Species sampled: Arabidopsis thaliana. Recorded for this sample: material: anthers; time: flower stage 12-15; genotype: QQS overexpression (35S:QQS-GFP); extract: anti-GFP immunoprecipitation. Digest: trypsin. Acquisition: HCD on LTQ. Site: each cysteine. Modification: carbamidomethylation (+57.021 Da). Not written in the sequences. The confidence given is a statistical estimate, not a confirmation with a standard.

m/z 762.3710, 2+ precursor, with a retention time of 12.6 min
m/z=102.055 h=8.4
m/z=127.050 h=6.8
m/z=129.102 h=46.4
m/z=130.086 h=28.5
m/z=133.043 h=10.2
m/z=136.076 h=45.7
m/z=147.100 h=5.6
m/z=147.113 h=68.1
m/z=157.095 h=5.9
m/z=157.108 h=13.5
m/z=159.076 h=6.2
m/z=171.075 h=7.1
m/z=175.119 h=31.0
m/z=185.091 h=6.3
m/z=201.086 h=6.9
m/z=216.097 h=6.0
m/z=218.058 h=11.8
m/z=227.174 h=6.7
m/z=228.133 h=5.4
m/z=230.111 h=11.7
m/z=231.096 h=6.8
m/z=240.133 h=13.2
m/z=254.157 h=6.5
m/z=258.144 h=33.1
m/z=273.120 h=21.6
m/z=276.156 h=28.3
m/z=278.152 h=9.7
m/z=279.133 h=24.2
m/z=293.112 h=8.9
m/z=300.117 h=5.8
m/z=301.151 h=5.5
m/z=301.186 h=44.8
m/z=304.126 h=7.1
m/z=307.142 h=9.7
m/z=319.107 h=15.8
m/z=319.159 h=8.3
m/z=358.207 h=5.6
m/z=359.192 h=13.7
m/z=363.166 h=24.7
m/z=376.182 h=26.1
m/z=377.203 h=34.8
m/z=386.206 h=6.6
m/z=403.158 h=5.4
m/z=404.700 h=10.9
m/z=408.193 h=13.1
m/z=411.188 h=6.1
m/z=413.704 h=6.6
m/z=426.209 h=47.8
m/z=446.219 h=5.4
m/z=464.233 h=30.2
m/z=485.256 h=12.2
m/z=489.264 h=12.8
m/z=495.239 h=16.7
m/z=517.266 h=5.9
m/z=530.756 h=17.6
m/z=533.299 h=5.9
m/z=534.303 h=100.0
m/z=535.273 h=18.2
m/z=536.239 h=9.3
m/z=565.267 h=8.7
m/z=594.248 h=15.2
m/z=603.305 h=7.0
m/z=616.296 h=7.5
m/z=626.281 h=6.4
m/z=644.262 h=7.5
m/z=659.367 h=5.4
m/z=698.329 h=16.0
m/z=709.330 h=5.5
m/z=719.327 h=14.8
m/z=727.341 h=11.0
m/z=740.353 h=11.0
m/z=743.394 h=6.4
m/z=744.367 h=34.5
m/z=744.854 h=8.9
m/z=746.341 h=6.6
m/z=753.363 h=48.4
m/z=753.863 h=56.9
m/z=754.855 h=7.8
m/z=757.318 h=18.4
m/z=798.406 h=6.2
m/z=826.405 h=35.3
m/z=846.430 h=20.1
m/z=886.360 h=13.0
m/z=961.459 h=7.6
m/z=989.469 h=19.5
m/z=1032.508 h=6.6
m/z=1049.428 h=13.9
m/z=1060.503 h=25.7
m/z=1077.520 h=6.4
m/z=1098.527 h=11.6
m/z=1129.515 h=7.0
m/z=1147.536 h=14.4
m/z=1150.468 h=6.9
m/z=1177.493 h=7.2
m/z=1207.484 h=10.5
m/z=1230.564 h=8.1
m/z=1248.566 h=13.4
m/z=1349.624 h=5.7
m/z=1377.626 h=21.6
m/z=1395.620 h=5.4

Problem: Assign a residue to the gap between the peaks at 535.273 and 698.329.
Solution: Delta = 163.056; match: tyrosine (Y) (residue mass 163.063).

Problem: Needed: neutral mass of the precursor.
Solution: 1522.727 Da, obtained as 2 × (m/z − 1.00728).

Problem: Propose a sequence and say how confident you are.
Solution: RPGDAETVYASTEK
Chance of being right: 99%

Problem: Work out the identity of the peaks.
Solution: 102.055 -> immonium E, 129.102 -> y1-H2O, 130.086 -> y1-NH3, 136.076 -> immonium Y, 147.113 -> y1, 159.076 -> internal AS, 201.086 -> internal AE, 231.096 -> internal ET, 254.157 -> b2, 258.144 -> y2-H2O, 276.156 -> y2, 359.192 -> y3-H2O, 377.203 -> y3, 404.700 -> b8-H2O^2+, 408.193 -> b4-H2O, 413.704 -> b8^2+, 426.209 -> b4, 446.219 -> y4-H2O, 464.233 -> y4, 495.239 -> b9^2+, 517.266 -> y5-H2O, 530.756 -> b10^2+, 535.273 -> y5, 565.267 -> b11-H2O^2+, 626.281 -> b6, 698.329 -> y6, 709.330 -> b7-H2O, 727.341 -> b7, 753.363 -> p-H2O^2+, 753.863 -> p-NH3^2+, 798.406 -> a8, 826.405 -> b8, 989.469 -> b9, 1032.508 -> a10, 1060.503 -> b10, 1098.527 -> y10, 1129.515 -> b11-H2O, 1147.536 -> b11, 1230.564 -> b12-H2O, 1248.566 -> b12, 1349.624 -> y13-H2O, 1377.626 -> b13